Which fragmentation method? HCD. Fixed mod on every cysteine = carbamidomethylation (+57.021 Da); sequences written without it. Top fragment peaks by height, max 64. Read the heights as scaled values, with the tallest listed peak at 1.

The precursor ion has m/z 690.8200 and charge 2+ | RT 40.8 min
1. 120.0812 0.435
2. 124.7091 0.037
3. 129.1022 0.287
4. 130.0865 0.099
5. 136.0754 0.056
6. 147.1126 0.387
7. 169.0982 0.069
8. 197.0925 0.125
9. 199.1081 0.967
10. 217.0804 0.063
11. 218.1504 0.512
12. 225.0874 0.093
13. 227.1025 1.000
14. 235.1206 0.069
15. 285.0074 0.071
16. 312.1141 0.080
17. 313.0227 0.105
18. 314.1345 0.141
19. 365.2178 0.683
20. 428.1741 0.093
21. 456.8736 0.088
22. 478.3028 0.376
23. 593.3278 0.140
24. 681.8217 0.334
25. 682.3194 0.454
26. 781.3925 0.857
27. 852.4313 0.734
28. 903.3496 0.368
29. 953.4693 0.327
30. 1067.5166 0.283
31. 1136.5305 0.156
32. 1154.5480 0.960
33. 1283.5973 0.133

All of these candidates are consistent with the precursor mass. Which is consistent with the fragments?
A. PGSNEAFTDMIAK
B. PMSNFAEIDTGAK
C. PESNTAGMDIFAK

Best fit: C

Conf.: 0.90
Annotation: 120.0812 [immonium F]; 129.1022 [y(1)-H2O]; 130.0865 [y(1)-NH3]; 147.1126 [y(1)]; 199.1081 [a(2)]; 217.0804 [ES internal]; 218.1504 [y(2)]; 227.1025 [b(2)]; 314.1345 [b(3)]; 365.2178 [y(3)]; 428.1741 [b(4)]; 478.3028 [y(4)]; 593.3278 [y(5)]; 681.8217 [p-H2O++]; 682.3194 [p-NH3++]; 781.3925 [y(7)]; 852.4313 [y(8)]; 903.3496 [b(9)]; 953.4693 [y(9)]; 1067.5166 [y(10)]; 1136.5305 [y(11)-H2O]; 1154.5480 [y(11)]; 1283.5973 [y(12)]